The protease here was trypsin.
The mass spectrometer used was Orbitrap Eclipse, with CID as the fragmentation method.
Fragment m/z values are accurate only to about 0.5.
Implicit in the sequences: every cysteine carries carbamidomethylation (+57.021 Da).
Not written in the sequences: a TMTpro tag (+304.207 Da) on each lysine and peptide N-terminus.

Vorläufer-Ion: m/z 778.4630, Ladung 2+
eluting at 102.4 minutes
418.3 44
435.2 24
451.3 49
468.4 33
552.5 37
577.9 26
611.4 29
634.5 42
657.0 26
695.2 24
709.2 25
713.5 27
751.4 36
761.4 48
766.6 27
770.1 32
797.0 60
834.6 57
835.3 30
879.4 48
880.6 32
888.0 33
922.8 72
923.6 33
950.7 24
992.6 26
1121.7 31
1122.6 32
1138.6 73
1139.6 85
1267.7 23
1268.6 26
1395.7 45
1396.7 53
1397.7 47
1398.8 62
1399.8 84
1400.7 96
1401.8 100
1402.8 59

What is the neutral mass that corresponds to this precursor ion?
Mass (neutral) 1554.911 Da, computed as (m/z − 1.00728) × 2.

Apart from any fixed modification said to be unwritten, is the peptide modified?
No reportable modification.

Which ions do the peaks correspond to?
435.2 y3 +FIR | 1138.6 y9 | 418.3 b1 +I | 695.2 b3 +YN | 766.6 b4 +A | 879.4 b5 +L | 992.6 b6 +I | 1121.7 b7 +E | 1268.6 b8 +F | 880.6 b5 isotope

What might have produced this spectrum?
IYNALIEFIR
Assignment confidence: 0.99